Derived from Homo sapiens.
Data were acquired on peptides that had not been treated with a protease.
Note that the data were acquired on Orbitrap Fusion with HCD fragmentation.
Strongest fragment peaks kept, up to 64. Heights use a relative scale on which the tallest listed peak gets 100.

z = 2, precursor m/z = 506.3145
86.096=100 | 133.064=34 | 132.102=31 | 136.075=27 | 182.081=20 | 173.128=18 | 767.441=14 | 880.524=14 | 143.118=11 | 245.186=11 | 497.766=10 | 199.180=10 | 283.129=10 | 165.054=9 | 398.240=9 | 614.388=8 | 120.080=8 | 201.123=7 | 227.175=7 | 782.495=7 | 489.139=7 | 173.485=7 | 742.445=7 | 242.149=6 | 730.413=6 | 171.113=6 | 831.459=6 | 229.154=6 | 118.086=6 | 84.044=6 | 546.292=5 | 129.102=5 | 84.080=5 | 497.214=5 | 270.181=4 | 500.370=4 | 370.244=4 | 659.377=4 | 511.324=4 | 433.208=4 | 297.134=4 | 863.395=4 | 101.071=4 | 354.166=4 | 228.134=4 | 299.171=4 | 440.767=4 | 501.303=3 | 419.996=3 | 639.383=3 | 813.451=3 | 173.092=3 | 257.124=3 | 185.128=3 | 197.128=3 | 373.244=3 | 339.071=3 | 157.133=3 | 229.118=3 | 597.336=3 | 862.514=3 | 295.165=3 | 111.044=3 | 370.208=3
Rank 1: GLVGALQGALL
Confidence: fairly high
Competing matches: none in contention
Modifications: none
Theoretical neutral mass: 1010.6124 Da
Error: +2.0 ppm
Matched intensity: 50%
Bond coverage: 7 of 10
Protein: All-trans-retinol 13,14-reductase (RETSAT, Q6NUM9)
Protein positions: 572-582
Taxon: Homo sapiens
Annotated peaks: 84.044 (immonium Q-NH3); 86.096 (immonium L/I); 101.071 (immonium Q); 132.102 (y1); 143.118 (a2); 157.133 (AL-CO internal); 171.113 (b2); 185.128 (AL internal); 227.175 (y2-H2O); 228.134 (VGA internal); 242.149 (LQ internal); 245.186 (y2); 257.124 (QGA internal); 270.181 (b3); 299.171 (LQG internal); 370.208 (GALQ internal); 370.244 (a5); 373.244 (y4); 398.240 (b5); 501.303 (y5); 511.324 (b6); 614.388 (y6); 639.383 (b7); 742.445 (y8); 767.441 (b9); 862.514 (b10-H2O); 880.524 (b10)